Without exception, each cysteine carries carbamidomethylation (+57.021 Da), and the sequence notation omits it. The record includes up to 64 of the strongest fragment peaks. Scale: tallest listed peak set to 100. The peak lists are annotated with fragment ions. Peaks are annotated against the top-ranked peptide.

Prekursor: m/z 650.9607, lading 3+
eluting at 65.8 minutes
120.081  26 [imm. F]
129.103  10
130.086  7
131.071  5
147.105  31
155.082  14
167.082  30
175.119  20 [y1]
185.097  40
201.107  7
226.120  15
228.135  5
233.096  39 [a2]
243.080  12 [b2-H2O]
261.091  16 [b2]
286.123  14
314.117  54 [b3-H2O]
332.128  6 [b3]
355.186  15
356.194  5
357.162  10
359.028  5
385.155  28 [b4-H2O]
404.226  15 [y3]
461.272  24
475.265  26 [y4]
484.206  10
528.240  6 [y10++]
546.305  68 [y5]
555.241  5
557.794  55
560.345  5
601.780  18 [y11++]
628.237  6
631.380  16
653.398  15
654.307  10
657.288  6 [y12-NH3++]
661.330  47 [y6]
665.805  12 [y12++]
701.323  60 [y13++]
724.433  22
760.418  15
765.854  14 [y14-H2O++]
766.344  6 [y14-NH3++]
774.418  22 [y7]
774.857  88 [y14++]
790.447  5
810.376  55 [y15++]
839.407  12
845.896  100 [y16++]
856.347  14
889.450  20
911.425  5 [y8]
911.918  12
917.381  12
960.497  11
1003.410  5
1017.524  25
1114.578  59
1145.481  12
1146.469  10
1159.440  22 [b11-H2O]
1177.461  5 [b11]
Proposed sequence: EMAAFAQFGSDLDAATQR with a sodium ion in place of a proton (+21.982 Da) (unlocalised)
Posterior probability: 0.90
Close rivals: n/a
Source protein: ATP synthase subunit alpha (atpA, Q57B86) | Position in protein: 399-416 | Organism: Brucella abortus | Observed mass: 1949.860 Da

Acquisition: The sample is from Brucella abortus. Sample details: strain: 104-M; material: cells. Proteolytic enzyme: trypsin. Measurements were performed with Q Exactive as the instrument.